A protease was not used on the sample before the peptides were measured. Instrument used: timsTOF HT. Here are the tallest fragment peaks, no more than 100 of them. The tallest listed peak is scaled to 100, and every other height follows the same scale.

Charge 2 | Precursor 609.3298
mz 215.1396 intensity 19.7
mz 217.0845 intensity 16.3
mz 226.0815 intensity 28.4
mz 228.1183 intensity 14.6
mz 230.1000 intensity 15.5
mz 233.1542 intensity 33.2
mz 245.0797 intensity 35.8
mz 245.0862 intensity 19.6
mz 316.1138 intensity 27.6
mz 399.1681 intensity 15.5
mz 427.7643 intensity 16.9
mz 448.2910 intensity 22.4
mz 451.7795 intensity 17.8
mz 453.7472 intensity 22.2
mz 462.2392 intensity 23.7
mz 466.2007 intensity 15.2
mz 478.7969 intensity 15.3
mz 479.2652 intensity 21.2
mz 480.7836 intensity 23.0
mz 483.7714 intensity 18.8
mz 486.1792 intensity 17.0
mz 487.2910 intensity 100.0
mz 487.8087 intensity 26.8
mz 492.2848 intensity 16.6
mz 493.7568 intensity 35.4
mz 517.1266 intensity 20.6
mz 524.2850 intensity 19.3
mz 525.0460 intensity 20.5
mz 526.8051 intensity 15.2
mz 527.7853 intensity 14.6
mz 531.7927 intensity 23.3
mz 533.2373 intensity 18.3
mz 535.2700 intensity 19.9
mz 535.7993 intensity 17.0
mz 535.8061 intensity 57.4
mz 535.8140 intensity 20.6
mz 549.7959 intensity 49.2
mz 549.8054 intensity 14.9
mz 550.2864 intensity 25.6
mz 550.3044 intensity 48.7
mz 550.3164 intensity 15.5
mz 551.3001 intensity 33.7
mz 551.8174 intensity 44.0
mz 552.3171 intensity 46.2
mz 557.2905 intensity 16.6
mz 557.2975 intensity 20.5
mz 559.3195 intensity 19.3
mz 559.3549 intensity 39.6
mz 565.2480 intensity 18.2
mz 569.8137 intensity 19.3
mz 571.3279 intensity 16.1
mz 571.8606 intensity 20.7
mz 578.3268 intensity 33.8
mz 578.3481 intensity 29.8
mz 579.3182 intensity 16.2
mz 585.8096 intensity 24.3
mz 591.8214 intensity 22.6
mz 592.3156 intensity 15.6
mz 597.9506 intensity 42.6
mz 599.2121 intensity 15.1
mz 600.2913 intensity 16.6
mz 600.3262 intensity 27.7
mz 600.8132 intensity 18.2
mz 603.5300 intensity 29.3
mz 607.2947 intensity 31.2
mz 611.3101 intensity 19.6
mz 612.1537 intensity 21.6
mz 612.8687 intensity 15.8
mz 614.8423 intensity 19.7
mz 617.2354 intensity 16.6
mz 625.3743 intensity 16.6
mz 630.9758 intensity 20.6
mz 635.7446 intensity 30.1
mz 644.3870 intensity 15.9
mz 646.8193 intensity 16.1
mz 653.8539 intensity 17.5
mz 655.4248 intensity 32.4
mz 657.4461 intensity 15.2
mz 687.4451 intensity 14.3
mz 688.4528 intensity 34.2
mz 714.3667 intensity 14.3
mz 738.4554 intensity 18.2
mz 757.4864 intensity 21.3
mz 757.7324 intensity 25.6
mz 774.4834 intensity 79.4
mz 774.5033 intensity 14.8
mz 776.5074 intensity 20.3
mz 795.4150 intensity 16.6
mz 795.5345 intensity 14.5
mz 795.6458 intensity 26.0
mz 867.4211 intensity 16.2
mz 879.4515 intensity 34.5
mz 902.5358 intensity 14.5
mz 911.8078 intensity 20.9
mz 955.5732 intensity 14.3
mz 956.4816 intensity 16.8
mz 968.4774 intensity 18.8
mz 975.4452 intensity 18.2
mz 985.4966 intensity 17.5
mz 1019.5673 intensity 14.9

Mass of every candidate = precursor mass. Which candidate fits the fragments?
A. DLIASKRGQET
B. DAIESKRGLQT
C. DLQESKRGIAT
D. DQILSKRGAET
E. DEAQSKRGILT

(E)
Matched b and y ions by option: 2 for A, 2 for B, 2 for C, 3 for D and 12 for E.

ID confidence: firm
What each peak is:
m/z 233.15: y2
m/z 559.35: y5
m/z 687.45: y6
m/z 774.48: y7
m/z 902.54: y8
m/z 451.78: y8²⁺
m/z 487.29: y9²⁺
m/z 551.82: y10²⁺
m/z 245.08: b2
m/z 316.11: b3
m/z 985.50: b9
m/z 549.80: b10²⁺
m/z 215.14: y2-H2O
m/z 955.57: y9-H2O
m/z 968.48: b9-NH3
m/z 217.08: a2
m/z 600.33: prec-H2O²⁺
m/z 600.81: prec-NH3²⁺
m/z 552.32: y10²⁺ 13C